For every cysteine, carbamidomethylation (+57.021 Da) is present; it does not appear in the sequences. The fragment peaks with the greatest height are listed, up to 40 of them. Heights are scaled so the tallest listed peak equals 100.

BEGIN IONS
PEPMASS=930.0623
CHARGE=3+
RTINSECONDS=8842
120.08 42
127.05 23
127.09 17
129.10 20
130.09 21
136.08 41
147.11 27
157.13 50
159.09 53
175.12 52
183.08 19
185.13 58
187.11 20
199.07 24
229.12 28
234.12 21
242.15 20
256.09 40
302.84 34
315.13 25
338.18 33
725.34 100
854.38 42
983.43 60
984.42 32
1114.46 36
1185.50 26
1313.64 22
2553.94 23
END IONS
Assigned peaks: 175.12 -> y1, 338.18 -> y2, 725.34 -> y6, 854.38 -> y7, 983.43 -> y8, 1114.46 -> y9, 1185.50 -> y10, 127.05 -> b2-H2O, 256.09 -> b3-H2O, 242.15 -> internal QI, 136.08 -> imm(Y), 159.09 -> imm(W)
Putative peptide: GSENWAQIRDEMGEAMEEGCGIYR (confidence 0.90)
PTMs: only the fixed ones; Mass error: -1.3 ppm; Share of listed intensity explained: 52%; Protein match: Fumarate reductase flavoprotein subunit (frdA, B4EWY7); Location: 445-468; Measured neutral mass: 2787.165 Da; Stretches of unproven order: G1-E14, G19-I22

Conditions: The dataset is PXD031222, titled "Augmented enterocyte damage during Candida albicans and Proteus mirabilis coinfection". Organisms in this study: Candida albicans and Proteus mirabilis HI4320. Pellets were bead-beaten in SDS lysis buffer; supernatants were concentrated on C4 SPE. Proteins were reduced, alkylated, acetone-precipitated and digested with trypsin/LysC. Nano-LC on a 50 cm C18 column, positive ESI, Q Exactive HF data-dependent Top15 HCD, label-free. Conditions of this sample: strain: HI4320; medium: KBM cell culture medium; treatment: none (unconditioned medium); time: 5 h. Cleaved with trypsin. Which instrument? Q Exactive HF.